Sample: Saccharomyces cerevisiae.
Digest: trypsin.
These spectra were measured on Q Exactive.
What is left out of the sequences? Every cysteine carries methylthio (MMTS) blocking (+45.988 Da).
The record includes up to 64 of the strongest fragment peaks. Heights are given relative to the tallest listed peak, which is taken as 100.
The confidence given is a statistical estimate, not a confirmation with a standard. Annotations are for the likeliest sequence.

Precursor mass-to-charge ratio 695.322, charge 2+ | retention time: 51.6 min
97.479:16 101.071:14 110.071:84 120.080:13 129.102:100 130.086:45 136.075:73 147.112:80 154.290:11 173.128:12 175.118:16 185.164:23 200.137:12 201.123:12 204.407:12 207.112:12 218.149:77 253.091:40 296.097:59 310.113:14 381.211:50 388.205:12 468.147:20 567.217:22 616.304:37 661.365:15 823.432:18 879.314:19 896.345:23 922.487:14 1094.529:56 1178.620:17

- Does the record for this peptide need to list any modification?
  Yes, the peptide bears carbamylation on the N-terminus.

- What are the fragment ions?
  147.112 = y(1) +K; 218.149 = y(2) +A; 381.211 = y(3) +Y; 823.432 = y(7); 922.487 = y(8) +V; 1094.529 = y(10) +GD; 616.304 = y(11)^2 +H; 296.097 = b(2) +[Carbamyl]-DH; 468.147 = b(4) +GD; 567.217 = b(5) +V; 896.345 = b(8) +SNQ; 129.102 = y(1)-18; 130.086 = y(1)-17; 200.137 = y(2)-18; 201.123 = y(2)-17; 879.314 = b(8)-17; 310.113 = int HGD; 101.071 = Q immonium; 110.071 = H immonium; 136.075 = Y immonium

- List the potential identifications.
  [Carbamyl]-DHGDVSNQLYAK
Probability: 85%

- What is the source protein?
  V-type proton ATPase subunit B (VMA2, P16140), residues 395 to 406.